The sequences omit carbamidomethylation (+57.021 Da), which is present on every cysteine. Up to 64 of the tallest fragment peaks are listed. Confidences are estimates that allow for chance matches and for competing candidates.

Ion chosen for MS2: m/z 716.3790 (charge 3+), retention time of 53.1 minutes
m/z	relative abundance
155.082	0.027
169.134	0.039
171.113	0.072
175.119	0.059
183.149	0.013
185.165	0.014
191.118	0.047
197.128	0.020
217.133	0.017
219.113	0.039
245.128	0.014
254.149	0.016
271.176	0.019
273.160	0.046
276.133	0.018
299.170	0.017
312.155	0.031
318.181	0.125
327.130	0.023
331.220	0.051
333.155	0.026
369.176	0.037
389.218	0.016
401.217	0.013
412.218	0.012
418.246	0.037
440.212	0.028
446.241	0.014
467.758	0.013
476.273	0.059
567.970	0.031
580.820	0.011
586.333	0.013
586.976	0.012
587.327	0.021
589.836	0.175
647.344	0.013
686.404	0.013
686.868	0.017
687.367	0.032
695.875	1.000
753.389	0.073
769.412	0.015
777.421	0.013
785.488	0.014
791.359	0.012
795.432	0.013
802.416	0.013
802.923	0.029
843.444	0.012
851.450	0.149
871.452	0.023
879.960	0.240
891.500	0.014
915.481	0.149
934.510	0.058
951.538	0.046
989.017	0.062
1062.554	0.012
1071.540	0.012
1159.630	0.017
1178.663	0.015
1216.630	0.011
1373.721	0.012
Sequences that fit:
  GIFAGPVDPDNLPPLSPERR | 99%
PTMs: none
Elemental formula: C96H151N27O29
Matched intensity: 86%
Protein's organism: Frankia alni
Observed mass: 2146.115 Da
Order not fixed by the main ion series: G1-I2, N11-L12, P13-E18
Peak labels: y12 2+ = 695.875, y16 2+ = 879.960, y10 2+ = 589.836, y15 2+ = 851.450, y17 2+ = 915.481, b3 = 318.181, y13 2+ = 753.389, b2 = 171.113, y18 2+ = 989.017, y8 2+ = 476.273, y1 = 175.119, y8-NH3 = 934.510, y2 = 331.220, internal FA-CO = 191.118, y8 = 951.538, internal FA = 219.113, internal PV-CO = 169.134, a5 = 418.246, internal GPVD = 369.176, y12-NH3 2+ = 687.367, internal PVD = 312.155, y14 2+ = 802.923, internal PDNL = 440.212, internal GP = 155.082, internal PDN = 327.130, y16-NH3 2+ = 871.452, internal PV = 197.128, internal FAG = 276.133, y12-H2O 2+ = 686.868, internal GPV = 254.149, b4 = 389.218, y10 = 1178.663, b5 = 446.241, y11 2+ = 647.344, y8-NH3 2+ = 467.758, y12-NH3 = 1373.721

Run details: The biological source of the sample is Frankia alni ACN14a. Sample conditions: strain: ACN14a. Proteolytic enzyme: trypsin. The measurements were made on Q Exactive.